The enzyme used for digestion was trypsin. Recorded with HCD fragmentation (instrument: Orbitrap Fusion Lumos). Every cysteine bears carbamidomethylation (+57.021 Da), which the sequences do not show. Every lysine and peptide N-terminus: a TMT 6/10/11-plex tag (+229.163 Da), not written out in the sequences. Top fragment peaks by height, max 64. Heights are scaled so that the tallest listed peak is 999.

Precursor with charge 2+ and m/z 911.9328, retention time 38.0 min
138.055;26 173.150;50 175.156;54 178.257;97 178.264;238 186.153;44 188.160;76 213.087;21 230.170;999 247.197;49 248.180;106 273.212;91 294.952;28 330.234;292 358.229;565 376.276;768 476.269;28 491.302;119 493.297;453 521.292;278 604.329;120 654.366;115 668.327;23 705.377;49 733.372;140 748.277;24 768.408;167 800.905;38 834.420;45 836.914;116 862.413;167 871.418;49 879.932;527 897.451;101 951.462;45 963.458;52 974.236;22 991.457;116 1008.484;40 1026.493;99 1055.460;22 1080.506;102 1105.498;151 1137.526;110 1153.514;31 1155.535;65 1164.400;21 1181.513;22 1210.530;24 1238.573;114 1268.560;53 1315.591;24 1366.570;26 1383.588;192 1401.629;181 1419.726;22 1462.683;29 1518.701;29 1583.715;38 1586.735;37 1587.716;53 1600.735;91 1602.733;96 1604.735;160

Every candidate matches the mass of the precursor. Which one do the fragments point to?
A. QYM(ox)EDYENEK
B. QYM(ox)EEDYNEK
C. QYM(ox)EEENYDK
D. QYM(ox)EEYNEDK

Final answer: C, QYM(ox)EEENYDK. b and y ions that find a matching peak: 6 for A, 7 for B, 11 for C and 8 for D.

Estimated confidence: 99%
Peak identities: 376.276 y(1) +K | 491.302 y(2) +D | 654.366 y(3) +Y | 768.408 y(4) +N | 897.451 y(5) +E | 1026.493 y(6) +E | 1155.535 y(7) +E | 358.229 b(1) +Q | 521.292 b(2) +Y | 668.327 b(3) +M(ox) | 1055.460 b(6) +EEE | 1008.484 y(6)-H2O | 1137.526 y(7)-H2O | 1238.573 y(8)-CH4SO | 1401.629 y(9)-CH4SO | 604.329 b(3)-CH4SO | 733.372 b(4)-CH4SO | 862.413 b(5)-CH4SO | 991.457 b(6)-CH4SO | 1105.498 b(7)-CH4SO | 1268.560 b(8)-CH4SO | 1383.588 b(9)-CH4SO | 330.234 a(1) | 493.297 a(2) | 879.932 precursor-CH4SO^2 | 230.170 cleaved tag